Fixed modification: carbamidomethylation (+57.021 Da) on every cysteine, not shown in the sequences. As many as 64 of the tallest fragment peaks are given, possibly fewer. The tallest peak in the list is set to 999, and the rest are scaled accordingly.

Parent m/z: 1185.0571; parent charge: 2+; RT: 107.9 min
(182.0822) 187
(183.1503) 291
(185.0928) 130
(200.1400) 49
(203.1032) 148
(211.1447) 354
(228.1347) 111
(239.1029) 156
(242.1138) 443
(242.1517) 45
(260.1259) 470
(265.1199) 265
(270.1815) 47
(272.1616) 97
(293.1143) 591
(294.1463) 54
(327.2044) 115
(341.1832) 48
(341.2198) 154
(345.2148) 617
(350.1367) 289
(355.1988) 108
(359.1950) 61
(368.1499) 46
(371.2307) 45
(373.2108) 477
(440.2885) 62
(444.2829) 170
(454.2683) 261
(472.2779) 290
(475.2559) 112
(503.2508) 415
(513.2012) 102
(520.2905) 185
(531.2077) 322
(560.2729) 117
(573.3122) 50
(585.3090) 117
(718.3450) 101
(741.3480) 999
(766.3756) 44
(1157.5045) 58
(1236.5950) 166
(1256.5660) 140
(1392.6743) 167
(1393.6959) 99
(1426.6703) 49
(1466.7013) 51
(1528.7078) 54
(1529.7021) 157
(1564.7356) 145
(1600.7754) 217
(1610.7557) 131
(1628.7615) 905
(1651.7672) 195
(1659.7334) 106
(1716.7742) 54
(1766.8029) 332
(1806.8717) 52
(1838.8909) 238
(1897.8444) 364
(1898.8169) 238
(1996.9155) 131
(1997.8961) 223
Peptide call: TTGIVMDSGDGVSHTVPIYEGYA
Estimated confidence: 0.90
Modified residues: none
Chemical formula: C103H157N25O37S
Calculated monoisotopic mass: 2368.0893 Da
Source protein: Actin (NEMVEDRAFT_v1g210933, A7SEA7)
Location: 149-171
Protein's organism: Nematostella vectensis
Observed mass: 2368.100 Da
Peptide ends: one end was not made by the enzyme
Peaks accounted for: {"b2-H2O": 185.09, "b2": 203.10, "b3-H2O": 242.11, "b3": 260.13, "internal GIV": 270.18, "internal TGI": 272.16, "a4": 345.21, "internal YEG": 350.14, "b4-H2O": 355.20, "internal TGIV": 371.23, "b4": 373.21, "a5": 444.28, "b5-H2O": 454.27, "b5": 472.28, "internal PIYE": 503.25, "internal YEGY": 513.20, "internal PIYEG": 560.27, "b6-H2O": 585.31, "b7": 718.35, "y11": 1236.60, "y13": 1392.67, "y15": 1564.74, "y16": 1651.77, "y17": 1766.80, "y18": 1897.84, "y19": 1996.92}

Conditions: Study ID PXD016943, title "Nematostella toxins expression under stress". Taxonomy: Nematostella vectensis. Cleaved with trypsin. Fragment spectra were generated by HCD and measured on Q Exactive.